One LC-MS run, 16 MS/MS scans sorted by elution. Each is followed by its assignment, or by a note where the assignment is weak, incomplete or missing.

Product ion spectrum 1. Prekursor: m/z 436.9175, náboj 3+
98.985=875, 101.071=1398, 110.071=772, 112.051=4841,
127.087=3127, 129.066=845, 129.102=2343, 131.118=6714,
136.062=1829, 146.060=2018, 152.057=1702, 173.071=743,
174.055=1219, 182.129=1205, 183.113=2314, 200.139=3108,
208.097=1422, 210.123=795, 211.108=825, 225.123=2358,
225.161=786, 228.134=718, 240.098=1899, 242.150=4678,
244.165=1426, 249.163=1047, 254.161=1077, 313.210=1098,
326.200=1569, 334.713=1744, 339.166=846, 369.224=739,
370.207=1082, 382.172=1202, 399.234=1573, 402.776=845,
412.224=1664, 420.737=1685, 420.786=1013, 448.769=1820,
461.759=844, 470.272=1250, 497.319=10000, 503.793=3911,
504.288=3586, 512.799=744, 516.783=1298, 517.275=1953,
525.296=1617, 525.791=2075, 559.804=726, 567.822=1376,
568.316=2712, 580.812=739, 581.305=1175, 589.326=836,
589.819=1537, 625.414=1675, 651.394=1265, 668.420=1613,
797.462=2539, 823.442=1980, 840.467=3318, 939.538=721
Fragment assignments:
- 101.071: Q immonium
- 129.102: y1-H2O
- 225.123: b2-NH3
- 242.150: b2
- 244.165: y2
- 249.163: y4²⁺
- 326.200: y5-NH3²⁺
- 334.713: y5²⁺
- 370.207: b3
- 412.224: y7-NH3²⁺
- 420.737: y7²⁺
- 461.759: y8-NH3²⁺
- 470.272: y8²⁺
- 497.319: y4
- 525.296: y9-H2O²⁺
- 525.791: y9-NH3²⁺
- 589.326: y10-H2O²⁺
- 589.819: y10-NH3²⁺
- 651.394: y5-NH3
- 668.420: y5
- 823.442: y7-NH3
- 840.467: y7
- 939.538: y8
Peptide: LQQVGDK[+43.0058]PRPK [90%]
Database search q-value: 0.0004
Order taken from the database: L1-Q2, G5-D6, P8-R9, P10-K11

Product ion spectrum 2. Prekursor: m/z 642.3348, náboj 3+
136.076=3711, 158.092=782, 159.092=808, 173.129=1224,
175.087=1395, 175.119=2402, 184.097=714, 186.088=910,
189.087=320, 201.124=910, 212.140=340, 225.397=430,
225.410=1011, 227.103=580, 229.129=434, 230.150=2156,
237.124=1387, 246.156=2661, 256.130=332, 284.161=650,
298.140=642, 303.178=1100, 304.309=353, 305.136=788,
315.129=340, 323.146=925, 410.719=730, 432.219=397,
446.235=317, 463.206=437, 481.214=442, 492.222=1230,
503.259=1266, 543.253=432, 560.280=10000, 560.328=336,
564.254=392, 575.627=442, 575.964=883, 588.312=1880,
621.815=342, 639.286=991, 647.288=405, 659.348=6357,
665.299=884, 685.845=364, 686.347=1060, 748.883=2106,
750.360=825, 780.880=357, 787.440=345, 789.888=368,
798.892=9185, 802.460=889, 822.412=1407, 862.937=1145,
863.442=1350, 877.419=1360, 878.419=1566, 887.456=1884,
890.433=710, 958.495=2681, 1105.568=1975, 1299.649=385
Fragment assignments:
- 158.092: y1-NH3
- 173.129: a2
- 175.119: y1
- 201.124: b2
- 212.140: internal TK-H2O
- 227.103: internal PE
- 230.150: internal TK
- 298.140: internal PEA
- 303.178: y3
- 410.719: b8²⁺
- 432.219: y4
- 492.222: internal PEAGH
- 575.627: y16³⁺
- 575.964: y16³⁺ 13C
- 588.312: y6
- 621.815: y11²⁺
- 639.286: internal PEAGHF
- 659.348: y7
- 685.845: y13²⁺
- 750.360: y14²⁺
- 789.888: y15-H2O²⁺
- 798.892: y15²⁺
- 862.937: y16²⁺
- 863.442: y16²⁺ 13C
- 887.456: y8
- 958.495: y9
- 1105.568: y10
- 1299.649: y12
Peptide: VTKPEAGHFAK[+100.0160]AGVEAGR [90%]
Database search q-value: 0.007
Order taken from the database: V1-T2, G13-V14, A16-G17

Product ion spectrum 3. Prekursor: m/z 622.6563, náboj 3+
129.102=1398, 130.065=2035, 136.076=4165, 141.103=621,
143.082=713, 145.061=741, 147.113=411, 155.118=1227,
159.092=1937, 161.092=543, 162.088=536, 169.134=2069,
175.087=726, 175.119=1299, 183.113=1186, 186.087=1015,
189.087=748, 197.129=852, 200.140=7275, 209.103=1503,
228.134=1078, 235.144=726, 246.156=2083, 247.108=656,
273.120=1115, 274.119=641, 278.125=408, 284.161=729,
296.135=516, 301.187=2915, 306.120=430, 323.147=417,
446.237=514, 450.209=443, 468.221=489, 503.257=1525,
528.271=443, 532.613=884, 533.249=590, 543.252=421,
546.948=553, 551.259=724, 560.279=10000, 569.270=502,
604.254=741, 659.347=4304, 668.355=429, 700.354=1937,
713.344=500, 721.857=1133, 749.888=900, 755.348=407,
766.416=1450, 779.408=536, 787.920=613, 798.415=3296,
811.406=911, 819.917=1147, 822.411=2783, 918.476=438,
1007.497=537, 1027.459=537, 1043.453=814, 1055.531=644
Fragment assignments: no assignments
Peptide: not identified

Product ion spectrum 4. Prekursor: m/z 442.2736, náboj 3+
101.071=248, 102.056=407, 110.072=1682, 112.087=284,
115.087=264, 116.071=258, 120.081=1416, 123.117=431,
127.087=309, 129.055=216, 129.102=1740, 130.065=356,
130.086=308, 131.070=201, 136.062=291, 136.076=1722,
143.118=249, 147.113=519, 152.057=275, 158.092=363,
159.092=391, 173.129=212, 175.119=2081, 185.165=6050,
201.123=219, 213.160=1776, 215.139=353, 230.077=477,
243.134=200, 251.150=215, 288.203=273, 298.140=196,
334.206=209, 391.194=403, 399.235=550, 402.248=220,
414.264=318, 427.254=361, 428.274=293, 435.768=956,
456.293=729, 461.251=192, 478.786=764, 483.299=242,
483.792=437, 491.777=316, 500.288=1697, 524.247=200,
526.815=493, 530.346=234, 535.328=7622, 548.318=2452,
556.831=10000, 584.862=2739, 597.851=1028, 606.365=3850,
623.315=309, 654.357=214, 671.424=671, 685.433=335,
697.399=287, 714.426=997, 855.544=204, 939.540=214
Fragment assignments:
- 102.056: E immonium
- 112.087: R-NH3 immonium
- 158.092: y1-NH3
- 173.129: internal SI-CO
- 175.119: y1
- 185.165: a2
- 201.123: internal SI
- 213.160: b2
- 215.139: internal IE-CO
- 243.134: internal IE
- 288.203: y2
- 399.235: internal IER
- 427.254: y7-NH3²⁺
- 435.768: y7²⁺
- 491.777: y8-NH3²⁺
- 500.288: y8²⁺
- 548.318: y9-NH3²⁺
- 556.831: y9²⁺
- 597.851: y10-NH3²⁺
- 606.365: y10²⁺
- 697.399: y6-NH3
- 714.426: y6
Peptide: IVIERPAK[+43.0058]SIR [80%]

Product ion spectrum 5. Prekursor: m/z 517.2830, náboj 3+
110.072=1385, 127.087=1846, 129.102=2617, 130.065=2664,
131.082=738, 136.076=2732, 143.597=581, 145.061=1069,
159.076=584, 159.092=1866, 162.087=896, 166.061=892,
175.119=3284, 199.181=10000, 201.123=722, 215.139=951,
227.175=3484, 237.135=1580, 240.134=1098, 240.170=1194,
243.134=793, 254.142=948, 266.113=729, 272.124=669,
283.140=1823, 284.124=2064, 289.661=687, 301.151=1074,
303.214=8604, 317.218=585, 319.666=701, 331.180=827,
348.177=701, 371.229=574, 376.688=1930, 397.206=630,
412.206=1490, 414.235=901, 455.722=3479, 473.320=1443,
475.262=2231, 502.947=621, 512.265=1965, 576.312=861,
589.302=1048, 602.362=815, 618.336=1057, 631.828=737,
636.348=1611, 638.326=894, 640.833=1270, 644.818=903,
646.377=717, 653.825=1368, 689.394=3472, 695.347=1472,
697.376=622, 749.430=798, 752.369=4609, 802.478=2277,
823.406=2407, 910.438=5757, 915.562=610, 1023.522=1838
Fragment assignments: no assignments
Peptide: unknown

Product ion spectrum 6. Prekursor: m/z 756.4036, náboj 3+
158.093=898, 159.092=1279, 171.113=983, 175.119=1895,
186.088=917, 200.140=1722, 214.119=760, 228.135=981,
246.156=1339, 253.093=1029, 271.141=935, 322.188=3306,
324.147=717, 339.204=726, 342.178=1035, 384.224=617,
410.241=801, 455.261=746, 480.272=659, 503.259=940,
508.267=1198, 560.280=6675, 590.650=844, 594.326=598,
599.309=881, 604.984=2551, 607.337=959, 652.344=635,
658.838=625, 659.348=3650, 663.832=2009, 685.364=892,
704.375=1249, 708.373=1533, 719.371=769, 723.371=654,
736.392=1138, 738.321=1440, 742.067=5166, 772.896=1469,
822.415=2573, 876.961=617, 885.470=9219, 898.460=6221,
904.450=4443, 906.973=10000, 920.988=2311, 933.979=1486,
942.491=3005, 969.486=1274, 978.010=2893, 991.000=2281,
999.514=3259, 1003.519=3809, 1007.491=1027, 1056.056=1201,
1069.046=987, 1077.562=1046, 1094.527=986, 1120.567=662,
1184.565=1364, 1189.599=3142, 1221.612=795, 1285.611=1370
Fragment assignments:
- 158.093: y1-NH3
- 171.113: b2
- 175.119: y1
- 271.141: internal GVN
- 342.178: internal GVNA
- 384.224: b4
- 455.261: b5
- 480.272: internal SVHR
- 658.838: y10²⁺
- 708.373: y5
- 772.896: y12²⁺
- 898.460: y14-NH3²⁺
- 906.973: y14²⁺
- 933.979: y15-NH3²⁺
- 942.491: y15²⁺
- 991.000: y16-NH3²⁺
- 999.514: y16²⁺
- 1069.046: y18-NH3²⁺
- 1077.562: y18²⁺
Peptide: IGVNAPK[+43.0058]EVSVHREEIYQR [85%]
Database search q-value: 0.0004
Order taken from the database: P6-K7, E8-V9, S10-E14, E15-Q18

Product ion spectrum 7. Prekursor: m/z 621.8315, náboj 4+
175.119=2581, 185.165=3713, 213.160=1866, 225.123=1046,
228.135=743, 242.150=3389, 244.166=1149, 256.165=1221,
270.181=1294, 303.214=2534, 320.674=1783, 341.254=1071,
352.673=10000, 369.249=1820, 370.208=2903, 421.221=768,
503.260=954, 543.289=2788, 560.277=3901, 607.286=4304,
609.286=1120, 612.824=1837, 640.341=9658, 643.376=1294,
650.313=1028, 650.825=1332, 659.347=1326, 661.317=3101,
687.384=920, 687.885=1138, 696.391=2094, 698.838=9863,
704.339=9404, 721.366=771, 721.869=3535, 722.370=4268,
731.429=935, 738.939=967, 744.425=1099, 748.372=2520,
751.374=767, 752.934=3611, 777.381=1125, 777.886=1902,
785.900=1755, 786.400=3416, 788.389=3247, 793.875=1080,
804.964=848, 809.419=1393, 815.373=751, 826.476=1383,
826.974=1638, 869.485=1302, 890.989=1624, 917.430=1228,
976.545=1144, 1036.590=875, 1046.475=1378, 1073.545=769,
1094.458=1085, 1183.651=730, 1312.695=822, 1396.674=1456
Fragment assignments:
- 175.119: y1
- 225.123: b2-NH3
- 242.150: b2
- 320.674: y6-CH4SO²⁺
- 352.673: y6²⁺
- 370.208: b3
- 421.221: y3
- 543.289: y5-CH4SO
- 607.286: y5
- 640.341: y6-CH4SO
- 687.384: b12-H2O²⁺
- 687.885: b12-H2O²⁺ 13C
- 696.391: b12²⁺
- 704.339: y6
- 744.425: b13-NH3²⁺
- 752.934: b13²⁺
- 815.373: y7-H2O
- 890.989: b15²⁺
Peptide: LQQVGDKPRPK[+43.0058]TLFEPGEM[+15.9949]VR [20%]; LQQVGDK[+43.0058]PRPKTLFEPGEM[+15.9949]VR [15%]
The doubt is over which residue is modified.

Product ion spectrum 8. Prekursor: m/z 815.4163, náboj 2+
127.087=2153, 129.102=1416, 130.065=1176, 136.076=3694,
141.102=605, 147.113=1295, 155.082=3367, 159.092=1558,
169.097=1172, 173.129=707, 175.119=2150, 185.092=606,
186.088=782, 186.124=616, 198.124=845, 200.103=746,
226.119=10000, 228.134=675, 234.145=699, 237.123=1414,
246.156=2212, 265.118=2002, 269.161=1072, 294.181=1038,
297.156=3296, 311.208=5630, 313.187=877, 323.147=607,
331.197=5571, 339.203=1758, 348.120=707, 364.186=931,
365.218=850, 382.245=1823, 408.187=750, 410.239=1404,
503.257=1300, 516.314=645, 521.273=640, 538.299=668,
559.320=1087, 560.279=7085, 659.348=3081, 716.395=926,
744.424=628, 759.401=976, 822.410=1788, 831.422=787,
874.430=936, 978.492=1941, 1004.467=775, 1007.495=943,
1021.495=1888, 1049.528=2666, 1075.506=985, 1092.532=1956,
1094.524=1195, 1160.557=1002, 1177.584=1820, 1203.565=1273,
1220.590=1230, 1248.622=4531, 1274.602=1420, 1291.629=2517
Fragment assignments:
- 127.087: a2
- 129.102: y1-H2O
- 147.113: y1
- 155.082: b2
- 198.124: a3
- 226.119: b3
- 234.145: y2
- 311.208: a4
- 313.187: y3-H2O
- 331.197: y3
- 339.203: b4
- 382.245: a5
- 410.239: b5
- 521.273: b6-NH3
- 538.299: b6
- 559.320: y5
- 759.401: y7
- 874.430: y8
- 1004.467: y9-NH3
- 1021.495: y9
- 1075.506: y10-NH3
- 1092.532: y10
- 1203.565: y11-NH3
- 1220.590: y11
- 1274.602: y12-NH3
- 1291.629: y12
Peptide: GPAIAQAFDAEGK[+43.0058]PSK [80%]

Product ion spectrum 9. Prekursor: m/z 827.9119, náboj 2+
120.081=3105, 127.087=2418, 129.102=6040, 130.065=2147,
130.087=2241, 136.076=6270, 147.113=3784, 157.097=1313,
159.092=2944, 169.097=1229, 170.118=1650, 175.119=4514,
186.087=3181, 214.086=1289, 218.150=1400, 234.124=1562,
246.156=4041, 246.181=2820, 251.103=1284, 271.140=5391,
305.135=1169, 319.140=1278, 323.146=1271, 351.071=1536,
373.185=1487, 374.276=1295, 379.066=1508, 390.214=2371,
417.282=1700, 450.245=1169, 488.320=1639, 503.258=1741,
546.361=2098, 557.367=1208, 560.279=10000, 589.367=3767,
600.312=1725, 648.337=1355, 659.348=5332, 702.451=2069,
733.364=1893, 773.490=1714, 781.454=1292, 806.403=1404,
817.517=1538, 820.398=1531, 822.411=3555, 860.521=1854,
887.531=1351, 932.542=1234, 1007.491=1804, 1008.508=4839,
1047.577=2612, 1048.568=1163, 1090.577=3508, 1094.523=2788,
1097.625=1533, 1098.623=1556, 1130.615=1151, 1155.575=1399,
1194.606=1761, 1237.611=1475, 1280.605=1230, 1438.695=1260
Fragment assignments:
- 120.081: F immonium
- 129.102: a2
- 130.087: y1-NH3
- 147.113: y1
- 157.097: b2
- 246.181: y2
- 271.140: b3
- 319.140: internal GNF
- 417.282: y3
- 488.320: y4
- 589.367: y5
- 702.451: y6
- 773.490: y7
- 860.521: y8
- 1090.577: y10
- 1237.611: y11
Peptide: VGNFM[+15.9949]DDSAITAK[+43.0058]VK [90%]
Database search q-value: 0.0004
Order taken from the database: V1-G2

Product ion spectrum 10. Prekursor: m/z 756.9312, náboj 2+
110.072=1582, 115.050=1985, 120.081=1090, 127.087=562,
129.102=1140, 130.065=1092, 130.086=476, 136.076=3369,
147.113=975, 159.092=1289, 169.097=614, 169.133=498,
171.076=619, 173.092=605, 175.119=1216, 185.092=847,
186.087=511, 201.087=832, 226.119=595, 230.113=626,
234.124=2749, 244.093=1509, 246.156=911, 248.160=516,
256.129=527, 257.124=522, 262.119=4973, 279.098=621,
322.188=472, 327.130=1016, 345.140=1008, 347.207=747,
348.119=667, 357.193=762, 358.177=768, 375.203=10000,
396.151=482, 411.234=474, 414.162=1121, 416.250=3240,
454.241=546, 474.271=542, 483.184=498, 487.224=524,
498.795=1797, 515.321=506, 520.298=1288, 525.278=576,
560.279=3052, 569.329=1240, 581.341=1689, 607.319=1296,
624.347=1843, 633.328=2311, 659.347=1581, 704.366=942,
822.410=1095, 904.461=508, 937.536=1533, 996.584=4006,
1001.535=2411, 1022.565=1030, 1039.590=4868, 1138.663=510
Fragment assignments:
- 120.081: F immonium
- 129.102: y1-H2O
- 130.086: y1-NH3
- 147.113: y1
- 169.097: internal PA
- 173.092: internal AT
- 186.087: internal QG
- 226.119: internal PQ
- 234.124: a2
- 248.160: y2
- 262.119: b2
- 347.207: a3
- 357.193: b3-H2O
- 358.177: b3-NH3
- 375.203: b3
- 416.250: y4
- 454.241: internal PQGK[+43.0058]
- 474.271: b4
- 515.321: y5
- 520.298: y10²⁺
- 525.278: internal PQGK[+43.0058]A
- 569.329: y6-NH3
- 624.347: b12-H2O²⁺
- 1022.565: y10-NH3
- 1039.590: y10
- 1138.663: y11
Peptide: NFLVPQGK[+43.0058]AVPATK [90%]
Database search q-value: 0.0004
Order taken from the database: N1-F2, P5-A9, P11-A12

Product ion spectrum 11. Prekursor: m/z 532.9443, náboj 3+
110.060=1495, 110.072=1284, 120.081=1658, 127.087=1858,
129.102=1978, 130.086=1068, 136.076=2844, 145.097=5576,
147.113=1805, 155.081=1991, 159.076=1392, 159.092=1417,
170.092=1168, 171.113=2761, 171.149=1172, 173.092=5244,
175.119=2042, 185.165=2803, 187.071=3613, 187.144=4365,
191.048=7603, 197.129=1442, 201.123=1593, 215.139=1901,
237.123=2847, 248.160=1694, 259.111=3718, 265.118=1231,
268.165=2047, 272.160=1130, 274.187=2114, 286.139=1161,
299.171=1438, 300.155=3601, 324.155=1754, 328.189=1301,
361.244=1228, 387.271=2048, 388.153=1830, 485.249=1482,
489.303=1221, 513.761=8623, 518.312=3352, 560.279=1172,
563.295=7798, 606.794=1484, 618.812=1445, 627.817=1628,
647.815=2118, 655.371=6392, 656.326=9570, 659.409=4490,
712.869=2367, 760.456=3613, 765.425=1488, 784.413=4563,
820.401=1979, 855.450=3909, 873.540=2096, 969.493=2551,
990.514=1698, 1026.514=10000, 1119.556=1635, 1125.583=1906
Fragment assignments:
- 110.072: H immonium
- 145.097: a2
- 155.081: b2-H2O
- 159.076: internal GE-CO
- 171.113: internal LG
- 173.092: b2
- 187.071: internal GE
- 187.144: internal TL-CO
- 197.129: internal TL-H2O
- 215.139: internal TL
- 268.165: b3-H2O
- 272.160: internal TLG
- 274.187: y2
- 286.139: internal GEV
- 300.155: internal LGE
- 328.189: y5²⁺
- 387.271: y3
- 485.249: y8²⁺
- 513.761: y9²⁺
- 518.312: y4
- 563.295: y10²⁺
- 618.812: y11-H2O²⁺
- 627.817: y11²⁺
- 647.815: y12-NH3²⁺
- 655.371: y5
- 656.326: y12²⁺
- 712.869: y13²⁺
- 784.413: y6
- 855.450: y7
- 969.493: y8
- 1026.514: y9
- 1125.583: y10
Peptide: ATLGEVGNAEHMLRV [99%]
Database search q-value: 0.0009
Order taken from the database: A1-T2, R14-V15

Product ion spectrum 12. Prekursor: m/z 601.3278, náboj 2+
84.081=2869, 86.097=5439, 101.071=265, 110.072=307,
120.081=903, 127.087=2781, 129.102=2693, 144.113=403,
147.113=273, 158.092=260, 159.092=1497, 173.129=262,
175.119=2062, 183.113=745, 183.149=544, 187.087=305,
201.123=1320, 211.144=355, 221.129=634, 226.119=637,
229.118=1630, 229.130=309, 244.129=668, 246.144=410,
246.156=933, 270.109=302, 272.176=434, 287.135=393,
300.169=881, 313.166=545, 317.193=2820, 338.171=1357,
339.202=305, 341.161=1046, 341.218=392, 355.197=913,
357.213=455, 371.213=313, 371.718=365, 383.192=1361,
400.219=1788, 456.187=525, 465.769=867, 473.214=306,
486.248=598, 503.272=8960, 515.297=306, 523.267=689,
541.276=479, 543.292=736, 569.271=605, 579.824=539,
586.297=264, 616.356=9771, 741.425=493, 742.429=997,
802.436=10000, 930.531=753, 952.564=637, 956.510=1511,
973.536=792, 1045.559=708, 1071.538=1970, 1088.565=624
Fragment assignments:
- 86.097: L/I immonium
- 158.092: y1-NH3
- 159.092: W immonium
- 175.119: y1
- 201.123: a2
- 229.118: b2
- 229.130: y2-NH3
- 246.156: y2
- 287.135: internal DK[+43.0058]
- 300.169: y3-NH3
- 317.193: y3
- 383.192: b3-NH3
- 400.219: b3
- 473.214: internal DK[+43.0058]W
- 486.248: y4-NH3
- 503.272: y4
- 569.271: b4-NH3
- 586.297: b4
- 616.356: y5
- 802.436: y6
- 973.536: y7
- 1071.538: y8-NH3
- 1088.565: y8
Peptide: LDK[+43.0058]WLWAAR [85%]
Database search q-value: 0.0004
Order taken from the database: none

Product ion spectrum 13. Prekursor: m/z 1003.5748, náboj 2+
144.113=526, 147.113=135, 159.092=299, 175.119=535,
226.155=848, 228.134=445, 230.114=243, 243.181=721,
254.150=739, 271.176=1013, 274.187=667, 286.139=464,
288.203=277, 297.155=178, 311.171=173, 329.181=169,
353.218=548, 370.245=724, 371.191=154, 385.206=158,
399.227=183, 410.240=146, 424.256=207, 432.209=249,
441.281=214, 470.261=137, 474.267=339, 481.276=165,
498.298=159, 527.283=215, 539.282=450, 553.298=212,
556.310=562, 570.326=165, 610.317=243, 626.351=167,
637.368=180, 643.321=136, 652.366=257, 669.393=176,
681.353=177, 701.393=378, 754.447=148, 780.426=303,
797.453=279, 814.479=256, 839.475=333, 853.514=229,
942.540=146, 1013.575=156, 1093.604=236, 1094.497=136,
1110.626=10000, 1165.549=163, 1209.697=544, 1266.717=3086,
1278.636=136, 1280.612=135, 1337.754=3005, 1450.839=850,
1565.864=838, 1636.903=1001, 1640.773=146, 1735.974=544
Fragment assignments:
- 144.113: a1
- 175.119: y1
- 228.134: internal IN
- 243.181: a2
- 254.150: b2-NH3
- 271.176: b2
- 274.187: y2
- 286.139: internal VAD
- 297.155: internal PAQ
- 353.218: b3-NH3
- 370.245: b3
- 371.191: internal ADIA
- 385.206: internal VVAD
- 399.227: internal VADI
- 410.240: internal PAQI
- 424.256: b4-NH3
- 441.281: b4
- 474.267: y4
- 539.282: b5-NH3
- 556.310: b5
- 570.326: y5-NH3
- 637.368: internal PAQINI
- 652.366: b6-NH3
- 669.393: b6
- 701.393: y6
- 780.426: b8-NH3
- 797.453: b8
- 814.479: y7
- 942.540: y8
- 1013.575: y9
- 1093.604: y10-NH3
- 1110.626: y10
- 1209.697: y11
- 1266.717: y12
- 1337.754: y13
- 1450.839: y14
- 1565.864: y15
- 1636.903: y16
- 1735.974: y17
Peptide: K[+43.0058]VVADIAGVPAQINIAEVR [65%]; [+43.0058]-KVVADIAGVPAQINIAEVR [25%]
The doubt is over which residue is modified.

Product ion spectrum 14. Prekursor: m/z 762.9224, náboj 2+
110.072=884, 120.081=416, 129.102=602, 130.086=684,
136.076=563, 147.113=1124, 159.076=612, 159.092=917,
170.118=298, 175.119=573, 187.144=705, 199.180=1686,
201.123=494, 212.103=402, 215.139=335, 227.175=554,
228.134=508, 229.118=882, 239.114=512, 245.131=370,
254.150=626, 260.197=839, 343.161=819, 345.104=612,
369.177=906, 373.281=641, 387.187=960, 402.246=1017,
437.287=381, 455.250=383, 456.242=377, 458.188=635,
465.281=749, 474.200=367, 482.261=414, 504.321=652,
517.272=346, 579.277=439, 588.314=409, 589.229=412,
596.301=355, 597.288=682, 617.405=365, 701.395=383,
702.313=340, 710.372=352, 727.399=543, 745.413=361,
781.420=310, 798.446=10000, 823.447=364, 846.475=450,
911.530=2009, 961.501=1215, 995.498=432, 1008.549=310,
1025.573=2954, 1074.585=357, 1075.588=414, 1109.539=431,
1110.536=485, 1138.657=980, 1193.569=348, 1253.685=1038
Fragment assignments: no assignments
Peptide: no reliable match

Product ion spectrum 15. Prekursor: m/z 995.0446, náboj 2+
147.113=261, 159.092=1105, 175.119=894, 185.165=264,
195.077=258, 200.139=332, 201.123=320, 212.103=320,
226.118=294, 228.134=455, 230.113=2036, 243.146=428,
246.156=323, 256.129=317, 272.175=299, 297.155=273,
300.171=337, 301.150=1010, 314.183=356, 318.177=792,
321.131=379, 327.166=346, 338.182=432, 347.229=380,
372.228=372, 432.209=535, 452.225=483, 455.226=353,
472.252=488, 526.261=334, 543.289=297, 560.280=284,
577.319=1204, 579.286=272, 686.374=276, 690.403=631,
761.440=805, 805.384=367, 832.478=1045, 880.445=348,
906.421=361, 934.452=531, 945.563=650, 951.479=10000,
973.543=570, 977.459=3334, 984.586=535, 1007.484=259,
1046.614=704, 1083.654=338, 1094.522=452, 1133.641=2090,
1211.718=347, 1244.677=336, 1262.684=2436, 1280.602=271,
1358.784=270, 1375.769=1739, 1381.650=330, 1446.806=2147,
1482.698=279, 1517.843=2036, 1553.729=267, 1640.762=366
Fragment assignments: no assignments
Peptide: no peptide assigned

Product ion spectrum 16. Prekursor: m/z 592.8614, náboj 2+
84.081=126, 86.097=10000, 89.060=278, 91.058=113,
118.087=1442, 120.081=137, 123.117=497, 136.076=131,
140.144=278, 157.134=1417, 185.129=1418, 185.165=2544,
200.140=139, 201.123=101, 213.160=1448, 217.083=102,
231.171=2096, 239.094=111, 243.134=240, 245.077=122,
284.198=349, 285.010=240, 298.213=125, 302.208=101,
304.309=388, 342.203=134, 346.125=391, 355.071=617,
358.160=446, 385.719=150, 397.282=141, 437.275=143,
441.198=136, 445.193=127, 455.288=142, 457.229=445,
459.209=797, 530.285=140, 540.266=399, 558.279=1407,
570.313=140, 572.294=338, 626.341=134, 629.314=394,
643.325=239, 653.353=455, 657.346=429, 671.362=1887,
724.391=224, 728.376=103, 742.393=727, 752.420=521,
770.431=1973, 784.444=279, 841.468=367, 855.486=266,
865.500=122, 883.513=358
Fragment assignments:
- 86.097: L/I immonium
- 118.087: y1
- 157.134: internal IA-CO
- 185.129: internal IA
- 185.165: a2
- 201.123: internal VT
- 213.160: b2
- 217.083: internal TD
- 231.171: y2
- 243.134: internal EL
- 245.077: internal DE
- 284.198: y3-H2O
- 298.213: internal IAL
- 302.208: y3
- 342.203: internal ELV
- 346.125: internal TDE
- 358.160: internal DEL
- 397.282: y4-H2O
- 445.193: internal VTDE
- 455.288: internal ELVI
- 457.229: internal DELV
- 459.209: internal TDEL
- 530.285: a5
- 540.266: b5-H2O
- 558.279: b5
- 653.353: b6-H2O
- 671.362: b6
- 752.420: b7-H2O
- 770.431: b7
- 865.500: b8-H2O
- 883.513: b8
Peptide: LVTDELVIALV [99%]
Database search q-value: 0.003
Order taken from the database: L1-V2, T3-E5

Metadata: The digesting enzyme was trypsin. The instrument in this experiment was Q Exactive HF; ions were fragmented by HCD.